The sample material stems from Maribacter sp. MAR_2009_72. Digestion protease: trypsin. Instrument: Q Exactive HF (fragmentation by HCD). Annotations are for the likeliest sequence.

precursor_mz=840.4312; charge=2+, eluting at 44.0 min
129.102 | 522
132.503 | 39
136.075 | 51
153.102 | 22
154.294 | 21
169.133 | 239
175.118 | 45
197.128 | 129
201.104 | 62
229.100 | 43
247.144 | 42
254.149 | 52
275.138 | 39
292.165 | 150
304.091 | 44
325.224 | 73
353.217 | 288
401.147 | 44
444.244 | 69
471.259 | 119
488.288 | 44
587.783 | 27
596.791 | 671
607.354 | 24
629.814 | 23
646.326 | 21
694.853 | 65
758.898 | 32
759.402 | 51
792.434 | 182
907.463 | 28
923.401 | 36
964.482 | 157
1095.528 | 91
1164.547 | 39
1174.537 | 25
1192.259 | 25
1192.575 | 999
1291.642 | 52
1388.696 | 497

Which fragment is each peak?
imm(Y) (136.075), int(PV-CO) (169.133), y1+ (175.118), int(PV) (197.128), int(PM-CO) (201.104), int(PM) (229.100), b2-NH3+ (275.138), b2+ (292.165), int(KPV) (325.224), int(PMGD) (401.147), b4-NH3+ (471.259), b4+ (488.288), b11++ (587.783), y11++ (596.791), y5+ (607.354), y12++ (646.326), y13++ (694.853), y14++ (758.898), y14++ M+1 (759.402), y7+ (792.434), y8+ (907.463), y9+ (964.482), y10+ (1095.528), y11+ (1192.575), y12+ (1291.642), y13+ (1388.696)

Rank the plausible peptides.
YKPVPMGDGQTFALR
How sure: 99%
Lower-ranked matches: n/a

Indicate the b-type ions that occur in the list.
b2, b4 and b11.

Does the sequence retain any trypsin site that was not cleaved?
No.

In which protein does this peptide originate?
Beta-barrel assembly machine subunit BamA (SAMN05192540_1820, A0A1H4N1U9, Maribacter dokdonensis), residues 484 to 498; number of other genes with the same peptide: 2.